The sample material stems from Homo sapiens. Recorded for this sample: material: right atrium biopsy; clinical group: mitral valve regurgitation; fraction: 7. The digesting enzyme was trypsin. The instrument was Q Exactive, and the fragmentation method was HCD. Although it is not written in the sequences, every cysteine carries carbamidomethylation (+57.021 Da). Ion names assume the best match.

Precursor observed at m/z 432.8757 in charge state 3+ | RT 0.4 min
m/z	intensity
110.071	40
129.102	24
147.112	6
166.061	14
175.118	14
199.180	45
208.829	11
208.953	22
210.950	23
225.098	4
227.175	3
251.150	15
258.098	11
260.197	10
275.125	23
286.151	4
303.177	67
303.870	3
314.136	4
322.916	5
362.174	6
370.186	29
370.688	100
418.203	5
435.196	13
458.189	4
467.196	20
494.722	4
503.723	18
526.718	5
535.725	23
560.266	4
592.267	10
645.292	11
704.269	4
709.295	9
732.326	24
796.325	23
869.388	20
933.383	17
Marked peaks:
- imm H, 110.07
- y1, 175.12
- a2, 199.18
- int. HS, 225.10
- b2, 227.18
- b4 2+, 251.15
- int. HH, 275.13
- y2-NH3, 286.15
- y2, 303.18
- y3, 418.20
- y8-CH4SO 2+, 435.20
- y8-H2O 2+, 458.19
- y8 2+, 467.20
- y9-CH4SO 2+, 503.72
- y9-H2O 2+, 526.72
- y9 2+, 535.73
- y10-CH4SO 2+, 560.27
- y10 2+, 592.27
- y6-CH4SO, 645.29
- y6, 709.30
- y7-CH4SO, 732.33
- y7, 796.33
- y8-CH4SO, 869.39
- y8, 933.38
Sequence: IIHHSGSM[Oxidation]DQR
How sure: confident
Elemental formula: C52H85N19O18S
Theoretical neutral mass: 1295.6041 Da
Share of listed intensity explained: 61%
Protein match: 1-phosphatidylinositol 4,5-bisphosphate phosphodiesterase delta-1 (PLCD1, P51178)
Position in protein: 128-138
Protein's organism: Homo sapiens
Observed mass: 1295.605 Da